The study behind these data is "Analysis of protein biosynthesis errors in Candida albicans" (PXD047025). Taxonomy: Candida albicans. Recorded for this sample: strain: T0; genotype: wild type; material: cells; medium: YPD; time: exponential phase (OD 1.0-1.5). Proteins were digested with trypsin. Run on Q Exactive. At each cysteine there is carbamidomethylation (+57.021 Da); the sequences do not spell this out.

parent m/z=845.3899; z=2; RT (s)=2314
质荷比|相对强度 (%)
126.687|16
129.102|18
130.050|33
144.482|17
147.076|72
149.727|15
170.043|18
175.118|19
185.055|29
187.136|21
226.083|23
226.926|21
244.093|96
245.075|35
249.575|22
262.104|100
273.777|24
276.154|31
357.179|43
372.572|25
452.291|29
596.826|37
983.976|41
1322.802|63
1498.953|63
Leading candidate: ENLQGKWESAGEVDQ
Estimated probability: 90%
Other candidates: none found
Modified residues: none; Theoretical neutral mass: 1688.7642 Da; Error: +0.6 ppm; Protein: Protein transport protein SEC13 (SEC13, Q5AEF2); Protein positions: 284-298; Order not shown by the fragments: E1-N2, Q4-V13
Identified fragments: 130.050 -> y1-NH3, 147.076 -> y1, 226.083 -> b2-H2O, 244.093 -> b2, 245.075 -> y2-NH3, 262.104 -> y2, 357.179 -> b3